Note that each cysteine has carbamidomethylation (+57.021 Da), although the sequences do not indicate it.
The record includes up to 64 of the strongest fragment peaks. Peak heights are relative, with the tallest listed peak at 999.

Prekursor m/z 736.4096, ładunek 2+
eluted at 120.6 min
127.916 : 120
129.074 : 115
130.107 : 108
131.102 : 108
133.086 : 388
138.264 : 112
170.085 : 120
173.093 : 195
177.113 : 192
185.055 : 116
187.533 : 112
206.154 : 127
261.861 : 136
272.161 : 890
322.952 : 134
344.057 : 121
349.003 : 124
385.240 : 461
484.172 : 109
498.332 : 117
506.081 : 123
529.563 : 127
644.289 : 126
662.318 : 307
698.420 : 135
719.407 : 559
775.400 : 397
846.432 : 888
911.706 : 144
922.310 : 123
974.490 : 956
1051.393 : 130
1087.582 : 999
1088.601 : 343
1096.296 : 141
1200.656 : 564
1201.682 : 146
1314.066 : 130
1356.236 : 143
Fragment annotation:
y(6) 662.318
y(7) 775.400
y(8) 846.432
y(9) 974.490
y(10) 1087.582
y(11) 1200.656
b(2) 173.093
b(3) 272.161
b(4) 385.240
b(5) 498.332
y(6)-H2O 644.289
Best hit: TAVILQALEEGTAR
Chance of being right: 0.99
Other contenders: nothing close
Monoisotopic mass: 1470.8042 Da
Intensity explained: 57%
Cleavages seen: 7 of 13
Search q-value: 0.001
Organism: Saccharomyces cerevisiae
Precursor neutral mass: 1470.805 Da
Specificity: one end was not made by the enzyme
Residues the ladder does not order: T1-A2, E9-R14

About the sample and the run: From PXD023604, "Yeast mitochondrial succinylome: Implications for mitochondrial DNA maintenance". Taxonomy: Saccharomyces cerevisiae. The study maps lysine succinylation of proteins in purified mitochondria of Saccharomyces cerevisiae. Mitoplasts from wild type and an LSC1 deletion strain (succinyl-CoA ligase subunit) were analysed in biological triplicates, with anti-succinyllysine enrichment and a protein background aliquot. Experimental condition: material: mitochondria (mitoplasts); genotype: wild type; extract: anti-succinyllysine enrichment. Protein digestion was performed with trypsin. Mass spectrometer LTQ Orbitrap Elite, fragmentation HCD.